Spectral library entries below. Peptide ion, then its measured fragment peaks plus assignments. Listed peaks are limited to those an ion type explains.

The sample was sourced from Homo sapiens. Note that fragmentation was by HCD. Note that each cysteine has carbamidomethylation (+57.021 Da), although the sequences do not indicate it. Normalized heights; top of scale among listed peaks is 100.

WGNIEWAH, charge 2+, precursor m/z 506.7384
[110.072, 43%] (imm(H)),[156.078, 100%] (y1),[159.093, 73%] (imm(W)),[172.072, 2%] (int(GN)),[200.141, 8%] (int(NI-CO)),[209.105, 10%] (y2-H2O),[227.115, 42%] (y2),[228.137, 3%] (int(NI))
[243.135, 3%] (int(IE)),[244.110, 11%] (b2),[341.127, 17%] (b3-NH3),[357.179, 7%] (int(NIE)),[358.152, 10%] (b3),[413.196, 22%] (y3),[429.216, 2%] (int(IEW)),[454.213, 8%] (b4-NH3)
[524.229, 21%] (y4-H2O),[542.239, 11%] (y4),[583.255, 4%] (b5-NH3),[769.363, 6%] (y6),[826.390, 9%] (y7)
Confidence: firm